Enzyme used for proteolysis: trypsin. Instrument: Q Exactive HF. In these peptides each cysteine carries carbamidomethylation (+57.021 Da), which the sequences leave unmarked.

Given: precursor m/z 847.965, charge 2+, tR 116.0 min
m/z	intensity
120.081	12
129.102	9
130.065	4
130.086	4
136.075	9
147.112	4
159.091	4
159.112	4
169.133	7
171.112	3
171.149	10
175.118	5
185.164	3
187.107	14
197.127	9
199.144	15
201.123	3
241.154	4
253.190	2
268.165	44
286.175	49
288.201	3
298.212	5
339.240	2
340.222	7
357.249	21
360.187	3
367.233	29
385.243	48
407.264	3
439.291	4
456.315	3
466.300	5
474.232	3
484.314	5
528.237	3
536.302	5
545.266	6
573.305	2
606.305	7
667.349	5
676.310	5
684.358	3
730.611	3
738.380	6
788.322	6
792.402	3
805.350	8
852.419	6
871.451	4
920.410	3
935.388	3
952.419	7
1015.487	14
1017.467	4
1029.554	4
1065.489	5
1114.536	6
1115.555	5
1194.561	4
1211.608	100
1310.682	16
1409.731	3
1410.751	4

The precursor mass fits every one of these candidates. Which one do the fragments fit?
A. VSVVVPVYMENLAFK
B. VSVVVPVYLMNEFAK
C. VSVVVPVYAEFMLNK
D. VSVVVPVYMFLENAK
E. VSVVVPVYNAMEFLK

VSVVVPVYNAMEFLK, labeled E.

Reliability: 99%
Ion assignments: imm. F at 120.081, y_1-H2O at 129.102, y_1-NH3 at 130.086, imm. Y at 136.075, y_1 at 147.112, a_2 at 159.112, internal VP-CO at 169.133, internal VV-CO at 171.149, b_2 at 187.107, internal VP at 197.127, internal VV at 199.144, b_3-H2O at 268.165, b_3 at 286.175, internal VVV at 298.212, a_4 at 357.249, internal PVY at 360.187, b_4-H2O at 367.233, b_4 at 385.243, y_3 at 407.264, a_5 at 456.315, b_5-H2O at 466.300, internal PVYN at 474.232, b_5 at 484.314, y_4 at 536.302, internal PVYNA at 545.266, y_10++ at 606.305, y_5 at 667.349, internal PVYNAM at 676.310, y_6 at 738.380, y_7 at 852.419, y_8 at 1015.487, y_10 at 1211.608, y_11 at 1310.682, y_12 at 1409.731